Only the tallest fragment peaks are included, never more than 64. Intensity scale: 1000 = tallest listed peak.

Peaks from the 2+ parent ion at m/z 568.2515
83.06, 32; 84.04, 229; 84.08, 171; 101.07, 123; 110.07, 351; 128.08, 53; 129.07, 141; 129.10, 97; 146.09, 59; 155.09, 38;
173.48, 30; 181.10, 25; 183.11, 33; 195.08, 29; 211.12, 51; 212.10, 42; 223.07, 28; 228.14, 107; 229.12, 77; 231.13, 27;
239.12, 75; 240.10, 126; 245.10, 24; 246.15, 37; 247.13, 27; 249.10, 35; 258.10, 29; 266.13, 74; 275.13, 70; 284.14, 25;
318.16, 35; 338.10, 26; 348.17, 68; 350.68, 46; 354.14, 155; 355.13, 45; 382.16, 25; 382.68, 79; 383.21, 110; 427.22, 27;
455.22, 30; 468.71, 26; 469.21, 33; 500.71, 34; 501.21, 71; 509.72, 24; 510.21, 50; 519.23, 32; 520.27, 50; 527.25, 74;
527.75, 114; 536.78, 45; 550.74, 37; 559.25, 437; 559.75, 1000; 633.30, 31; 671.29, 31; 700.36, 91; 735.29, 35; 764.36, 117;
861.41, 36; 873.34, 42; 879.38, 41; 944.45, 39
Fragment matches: 246.15 [y2 +QV], 383.21 [y3 +H], 520.27 [y4 +H], 764.36 [y6 +PM[Oxidation]], 382.68 [y6 2+], 879.38 [y7 +D], 469.21 [b4], 509.72 [b8 2+], 228.14 [y2-H2O], 229.12 [y2-NH3], 700.36 [y6-CH4SO], 350.68 [y6-CH4SO 2+], 239.12 [b2-H2O], 240.10 [b2-NH3], 354.14 [b3-H2O], 355.13 [b3-NH3], 735.29 [b6-H2O], 873.34 [b7-NH3], 500.71 [b8-H2O 2+], 501.21 [b8-NH3 2+], 101.07 [a1], 559.25 [p-H2O 2+], 559.75 [p-NH3 2+], 245.10 [int(PM[Oxidation])], 247.13 [int(HH-CO)], 266.13 [int(HQ)], 275.13 [int(HH)], 382.16 [int(PM[Oxidation]H)], 84.04 [imm(Q-NH3)], 110.07 [imm(H)]
Candidate: QQDPM[Oxidation]HHQV
Reliability: very strong
Also possible: none close
Mods: oxidation on M5 | Theoretical neutral mass: 1134.4876 Da | Precursor error: +0.7 ppm | Share of listed intensity explained: 69% | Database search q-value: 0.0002 | Taxon: Homo sapiens | Precursor neutral mass: 1134.488 Da | Residues whose order the peaks leave open: none

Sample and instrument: The sample under study is from Homo sapiens. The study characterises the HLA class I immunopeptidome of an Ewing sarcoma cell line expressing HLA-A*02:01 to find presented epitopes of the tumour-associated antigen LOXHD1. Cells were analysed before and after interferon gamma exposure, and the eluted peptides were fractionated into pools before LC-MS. Sample conditions: run type: fraction series; strain: SK-N-MC expressing HLA-A*02:01; material: cells; health: Ewing sarcoma; treatment: interferon gamma; dose: 100 IU/mL; time: 24 h; extract: HLA class I peptides (bb7.2 immunoprecipitation); fraction: 9. No enzymatic digestion preceded the measurement of these peptides. Run on Orbitrap Fusion, fragmented with HCD.